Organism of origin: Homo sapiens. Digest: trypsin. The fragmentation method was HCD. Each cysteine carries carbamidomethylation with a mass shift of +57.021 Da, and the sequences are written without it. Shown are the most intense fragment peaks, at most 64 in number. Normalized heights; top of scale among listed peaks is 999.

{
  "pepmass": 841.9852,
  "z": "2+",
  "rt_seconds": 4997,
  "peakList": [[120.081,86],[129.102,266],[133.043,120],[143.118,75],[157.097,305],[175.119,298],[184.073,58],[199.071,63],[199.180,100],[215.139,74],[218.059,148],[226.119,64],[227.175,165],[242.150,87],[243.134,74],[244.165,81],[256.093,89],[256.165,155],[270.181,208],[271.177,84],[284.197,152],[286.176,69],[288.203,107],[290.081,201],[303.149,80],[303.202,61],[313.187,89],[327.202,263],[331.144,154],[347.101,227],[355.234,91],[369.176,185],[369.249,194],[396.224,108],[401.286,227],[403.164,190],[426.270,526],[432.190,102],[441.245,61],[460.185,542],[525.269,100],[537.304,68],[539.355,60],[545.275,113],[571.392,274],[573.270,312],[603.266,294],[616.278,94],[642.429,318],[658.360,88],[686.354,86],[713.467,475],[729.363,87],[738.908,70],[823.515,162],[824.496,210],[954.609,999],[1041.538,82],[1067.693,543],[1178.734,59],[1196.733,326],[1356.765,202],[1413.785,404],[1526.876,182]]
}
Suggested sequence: [Carbamyl]-ILGCELIQAAGILLR (0.99)
Elemental formula: C74H131N21O21S
Calculated monoisotopic mass: 1681.9549 Da
Precursor mass error: +0.6 ppm
Bonds covered: 12 of 14
Observed mass: 1681.956 Da
Matched peaks:
129.102	a1
133.043	immonium C(cam)
157.097	b1
175.119	y1
199.180	LI-CO internal
215.139	EL-CO internal
218.059	GC internal
227.175	LI internal
242.150	IQ internal
243.134	EL internal
270.181	b2
271.177	y2-NH3
284.197	GIL internal
288.203	y2
290.081	CE internal
313.187	IQA internal
327.202	b3
331.144	LGC internal
347.101	GCE internal
355.234	LIQ internal
401.286	y3
403.164	CEL internal
426.270	LIQA internal
460.185	LGCE internal
571.392	y5
616.278	b5
642.429	y6
713.467	y7
729.363	b6
824.496	y8-NH3
954.609	y9
1041.538	b9
1067.693	y10
1178.734	y11-H2O
1196.733	y11
1356.765	y12
1413.785	y13
1526.876	y14